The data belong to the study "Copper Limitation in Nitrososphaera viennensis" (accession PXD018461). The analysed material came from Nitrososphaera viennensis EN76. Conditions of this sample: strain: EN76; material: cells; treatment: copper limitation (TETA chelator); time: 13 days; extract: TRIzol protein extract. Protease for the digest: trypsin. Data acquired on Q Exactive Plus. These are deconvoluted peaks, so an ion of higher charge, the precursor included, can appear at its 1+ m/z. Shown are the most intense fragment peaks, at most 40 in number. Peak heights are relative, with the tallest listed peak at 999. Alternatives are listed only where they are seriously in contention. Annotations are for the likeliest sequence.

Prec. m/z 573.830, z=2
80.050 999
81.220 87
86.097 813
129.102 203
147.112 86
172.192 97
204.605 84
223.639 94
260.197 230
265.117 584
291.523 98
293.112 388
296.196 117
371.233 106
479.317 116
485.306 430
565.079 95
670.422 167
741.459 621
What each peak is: imm L/I = 86.097; y7+ = 741.459; a2+ = 265.117; y4+ = 485.306; b2+ = 293.112; y2+ = 260.197; y1-H2O+ = 129.102; y6+ = 670.422; y7++ = 371.233; y1+ = 147.112
Best candidate: EYIAGKPQIK 0.99
Chemical formula: C53H87N13O15
Calculated monoisotopic mass: 1145.6445 Da
Explained intensity: 67%
Protein match: 50S ribosomal protein L10e (rpl10e, A0A060HGS7)
Residues: 18-27
Species: Nitrososphaera viennensis